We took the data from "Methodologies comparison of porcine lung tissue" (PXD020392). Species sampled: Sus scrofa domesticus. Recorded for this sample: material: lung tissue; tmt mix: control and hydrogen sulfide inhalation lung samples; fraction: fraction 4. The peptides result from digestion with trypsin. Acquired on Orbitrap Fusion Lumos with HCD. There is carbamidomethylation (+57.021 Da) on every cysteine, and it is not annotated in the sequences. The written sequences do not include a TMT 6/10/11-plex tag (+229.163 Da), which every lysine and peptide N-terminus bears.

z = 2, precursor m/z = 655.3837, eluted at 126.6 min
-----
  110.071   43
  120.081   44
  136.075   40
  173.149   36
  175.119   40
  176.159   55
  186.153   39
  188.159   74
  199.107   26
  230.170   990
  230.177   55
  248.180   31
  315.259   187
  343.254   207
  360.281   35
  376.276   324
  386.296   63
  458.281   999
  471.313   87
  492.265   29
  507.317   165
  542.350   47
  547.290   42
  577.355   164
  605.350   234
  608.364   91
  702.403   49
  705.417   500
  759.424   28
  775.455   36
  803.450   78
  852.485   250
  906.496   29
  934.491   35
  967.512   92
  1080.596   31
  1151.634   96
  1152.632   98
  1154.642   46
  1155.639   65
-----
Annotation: 376.276 (y1 +K) | 507.317 (y2 +M) | 608.364 (y3 +T) | 705.417 (y4 +P) | 852.485 (y5 +F) | 967.512 (y6 +D) | 343.254 (b1 +L) | 458.281 (b2 +D) | 605.350 (b3 +F) | 702.403 (b4 +P) | 803.450 (b5 +T) | 934.491 (b6 +M) | 315.259 (a1) | 577.355 (a3) | 775.455 (a5) | 906.496 (a6) | 199.107 (int. PT) | 120.081 (immonium F) | 230.170 (tag ion)
Putative peptide: LDFPTMK
Match probability: 0.99
Mods: only the fixed ones | Theoretical neutral mass: 1308.7517 Da | Backbone bonds with an ion: 6 of 6 | Source protein: Lactoylglutathione lyase (GLO1, A0A0B8RTN5) | Protein positions: 61-67 | Species: Sus scrofa | Stretches of unproven order: none